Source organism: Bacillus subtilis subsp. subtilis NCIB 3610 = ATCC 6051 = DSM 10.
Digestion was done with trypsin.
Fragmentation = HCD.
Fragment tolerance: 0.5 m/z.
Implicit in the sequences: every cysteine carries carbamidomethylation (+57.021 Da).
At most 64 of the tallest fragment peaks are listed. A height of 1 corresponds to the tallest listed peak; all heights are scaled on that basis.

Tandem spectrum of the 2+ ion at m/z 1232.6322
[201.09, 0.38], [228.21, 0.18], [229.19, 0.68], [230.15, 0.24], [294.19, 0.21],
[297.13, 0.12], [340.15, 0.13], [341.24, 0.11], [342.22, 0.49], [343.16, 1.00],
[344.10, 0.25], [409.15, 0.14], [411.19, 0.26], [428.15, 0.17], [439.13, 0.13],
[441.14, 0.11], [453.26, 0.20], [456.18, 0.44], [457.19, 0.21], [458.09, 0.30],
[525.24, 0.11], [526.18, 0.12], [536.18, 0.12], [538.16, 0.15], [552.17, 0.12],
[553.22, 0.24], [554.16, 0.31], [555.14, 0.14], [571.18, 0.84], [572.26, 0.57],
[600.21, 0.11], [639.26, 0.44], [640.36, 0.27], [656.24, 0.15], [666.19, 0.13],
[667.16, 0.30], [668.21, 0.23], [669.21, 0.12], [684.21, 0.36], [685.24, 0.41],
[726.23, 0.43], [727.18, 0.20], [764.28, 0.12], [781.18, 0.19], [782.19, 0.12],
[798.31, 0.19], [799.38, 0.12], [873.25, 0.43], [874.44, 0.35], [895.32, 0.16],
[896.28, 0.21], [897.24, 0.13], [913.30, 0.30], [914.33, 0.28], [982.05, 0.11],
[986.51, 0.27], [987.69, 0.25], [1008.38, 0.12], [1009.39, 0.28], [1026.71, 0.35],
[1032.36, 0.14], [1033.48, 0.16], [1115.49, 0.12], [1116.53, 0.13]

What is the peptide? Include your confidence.
DILNDINDILPLEIFSTEDFK - very high

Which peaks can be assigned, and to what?
b5 571.18; b2 229.19; b3 342.22; b4 456.18; y5 639.26; y6 726.23; y7 873.25; a2 201.09; b6 684.21; b5-NH3 554.16; b6-NH3 667.16; b8 913.30; b9-NH3 1009.39; y8 986.51; b5-H2O 553.22; b8-NH3 896.28; y2 294.19; y6 M+1 727.18; b7 798.31; b7-NH3 781.18; a4 428.15; b8-H2O 895.32; a6 656.24; y4 538.16; y3 409.15; b5-NH3 M+1 555.14; b8-NH3 M+1 897.24; b4-NH3 439.13; b6-H2O 666.19; b7 M+1 799.38; y9 1115.49; b7-NH3 M+1 782.19; b9-H2O 1008.38

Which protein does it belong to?
Toxin YokI (yokI, O31998), residues 124 to 144; it is shared, with other genes numbering 1.

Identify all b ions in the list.
b2, b3, b4, b5, b6, b7 and b8.